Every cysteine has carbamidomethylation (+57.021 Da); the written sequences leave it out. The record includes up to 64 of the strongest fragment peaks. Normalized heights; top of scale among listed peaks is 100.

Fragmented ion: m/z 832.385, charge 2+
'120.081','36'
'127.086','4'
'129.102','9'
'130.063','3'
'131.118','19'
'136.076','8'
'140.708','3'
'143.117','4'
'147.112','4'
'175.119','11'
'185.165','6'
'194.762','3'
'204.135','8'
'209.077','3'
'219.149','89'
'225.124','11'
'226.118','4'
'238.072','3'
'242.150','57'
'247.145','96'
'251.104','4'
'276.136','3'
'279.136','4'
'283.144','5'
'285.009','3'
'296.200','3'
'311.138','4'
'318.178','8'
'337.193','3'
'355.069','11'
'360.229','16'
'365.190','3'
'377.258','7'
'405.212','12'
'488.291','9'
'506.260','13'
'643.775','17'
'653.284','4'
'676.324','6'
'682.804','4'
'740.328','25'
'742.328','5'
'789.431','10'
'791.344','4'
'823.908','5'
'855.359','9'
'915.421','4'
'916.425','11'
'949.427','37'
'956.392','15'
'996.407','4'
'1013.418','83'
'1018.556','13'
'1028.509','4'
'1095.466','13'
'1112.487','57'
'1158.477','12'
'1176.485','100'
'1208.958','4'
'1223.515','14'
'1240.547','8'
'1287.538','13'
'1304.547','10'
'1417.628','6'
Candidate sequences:
#1 FVLQYGTDSM[Oxidation]TSNGK 99%
Modified residues: oxidation on M10; Intensity explained: 78%; Backbone bonds with an ion: 13 of 14; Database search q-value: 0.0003; Measured neutral mass: 1662.755 Da
Marked peaks: [(120.08, "immonium F"), (129.10, "y1-H2O+"), (136.08, "immonium Y"), (147.11, "y1+"), (204.14, "y2+"), (219.15, "a2+"), (242.15, "int. LQ"), (247.15, "b2+"), (318.18, "y3+"), (360.23, "b3+"), (405.21, "y4+"), (488.29, "b4+"), (506.26, "y5+"), (643.78, "y12-H2O++"), (653.28, "y6+"), (676.32, "y7-CH4SO+"), (740.33, "y7+"), (855.36, "y8+"), (949.43, "y10-CH4SO+"), (956.39, "y9+"), (996.41, "y10-NH3+"), (1013.42, "y10+"), (1112.49, "y11-CH4SO+"), (1158.48, "y11-H2O+"), (1176.49, "y11+"), (1240.55, "y12-CH4SO+"), (1287.54, "y12-NH3+"), (1304.55, "y12+"), (1417.63, "y13+")]

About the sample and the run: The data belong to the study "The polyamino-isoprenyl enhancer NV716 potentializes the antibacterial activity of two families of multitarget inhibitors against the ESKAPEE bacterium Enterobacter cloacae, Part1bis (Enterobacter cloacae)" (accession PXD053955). The biological material was derived from Enterobacter cloacae. The sample: strain: ATCC 23355; material: cell lysate; extract: streptavidin enrichment of click-labelled proteins. Digested with trypsin. Mass spectrometer: Q Exactive Plus. The software merged each recognised isotope cluster into one peak at charge 1.